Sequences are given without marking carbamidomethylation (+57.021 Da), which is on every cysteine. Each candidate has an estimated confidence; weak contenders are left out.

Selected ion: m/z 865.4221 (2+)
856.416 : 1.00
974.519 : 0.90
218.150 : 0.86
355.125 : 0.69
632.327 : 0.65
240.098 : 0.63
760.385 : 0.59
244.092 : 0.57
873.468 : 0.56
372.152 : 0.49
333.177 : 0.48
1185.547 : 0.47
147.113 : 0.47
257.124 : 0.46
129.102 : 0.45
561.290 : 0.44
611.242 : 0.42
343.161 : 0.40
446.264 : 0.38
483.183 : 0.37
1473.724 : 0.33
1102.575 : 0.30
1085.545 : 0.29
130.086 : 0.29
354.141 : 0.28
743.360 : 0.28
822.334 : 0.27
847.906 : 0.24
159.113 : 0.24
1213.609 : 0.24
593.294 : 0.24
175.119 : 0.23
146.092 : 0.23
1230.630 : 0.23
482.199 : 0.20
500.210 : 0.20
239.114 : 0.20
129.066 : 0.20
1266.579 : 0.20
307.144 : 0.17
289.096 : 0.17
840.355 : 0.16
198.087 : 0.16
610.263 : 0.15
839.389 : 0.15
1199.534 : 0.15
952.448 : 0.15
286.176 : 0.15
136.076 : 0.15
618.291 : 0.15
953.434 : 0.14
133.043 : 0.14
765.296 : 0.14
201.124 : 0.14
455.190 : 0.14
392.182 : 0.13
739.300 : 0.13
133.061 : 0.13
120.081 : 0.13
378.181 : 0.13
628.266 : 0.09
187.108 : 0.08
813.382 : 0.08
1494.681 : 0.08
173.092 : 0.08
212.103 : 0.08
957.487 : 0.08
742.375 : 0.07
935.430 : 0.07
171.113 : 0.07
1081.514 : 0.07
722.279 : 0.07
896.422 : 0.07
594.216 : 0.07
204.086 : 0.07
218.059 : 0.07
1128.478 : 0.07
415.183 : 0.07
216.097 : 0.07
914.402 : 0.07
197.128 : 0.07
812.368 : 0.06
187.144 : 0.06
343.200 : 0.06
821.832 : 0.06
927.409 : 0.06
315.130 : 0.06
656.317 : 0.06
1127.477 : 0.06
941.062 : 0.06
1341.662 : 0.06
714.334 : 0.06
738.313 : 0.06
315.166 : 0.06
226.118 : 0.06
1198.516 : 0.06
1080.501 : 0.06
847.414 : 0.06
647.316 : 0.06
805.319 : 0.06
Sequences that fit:
- QQDQQQTLQADLDAK	almost certain
Formula: C70H116N22O29
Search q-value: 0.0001
From protein: Kinase, NEK (GL50803_00114307, A0A644F0J7)
Location: 341-355
Precursor neutral mass: 1728.830 Da
Peak annotations: 129.102 -> y1-H2O, 130.086 -> y1-NH3, 147.113 -> y1, 201.124 -> y2-NH3, 216.097 -> internal-QD-CO, 218.150 -> y2, 239.114 -> b2-H2O, 240.098 -> b2-NH3, 244.092 -> internal-QD, 257.124 -> b2, 315.130 -> internal-QAD, 315.166 -> y3-H2O, 333.177 -> y3, 343.200 -> internal-QTL, 354.141 -> b3-H2O, 355.125 -> b3-NH3, 372.152 -> b3, 415.183 -> internal-ADLD, 446.264 -> y4, 482.199 -> b4-H2O, 483.183 -> b4-NH3, 500.210 -> b4, 561.290 -> y5, 610.263 -> b5-H2O, 611.242 -> b5-NH3, 628.266 -> b5, 632.327 -> y6, 738.313 -> b6-H2O, 739.300 -> b6-NH3, 742.375 -> y7-H2O, 743.360 -> y7-NH3, 760.385 -> y7, 840.355 -> b7-NH3, 856.416 -> prec-H2O^2+, 873.468 -> y8, 952.448 -> b8-H2O, 953.434 -> b8-NH3, 957.487 -> y9-NH3, 974.519 -> y9, 1080.501 -> b9-H2O, 1081.514 -> b9-H2O M+1, 1085.545 -> y10-NH3, 1102.575 -> y10, 1213.609 -> y11-NH3, 1230.630 -> y11, 1266.579 -> b11-H2O, 1341.662 -> y12-NH3, 1473.724 -> y13, 1494.681 -> b13-H2O

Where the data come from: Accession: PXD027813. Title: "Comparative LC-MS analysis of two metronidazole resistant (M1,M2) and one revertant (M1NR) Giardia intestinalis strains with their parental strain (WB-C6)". The sample originates from Giardia lamblia ATCC 50803. Recorded for this sample: material: trophozoite cells; medium: TYI-S-33; strain: WB-C6; genotype: parental, metronidazole sensitive. Digested with trypsin. Instrument used: Q Exactive Plus. Fragmentation used: HCD.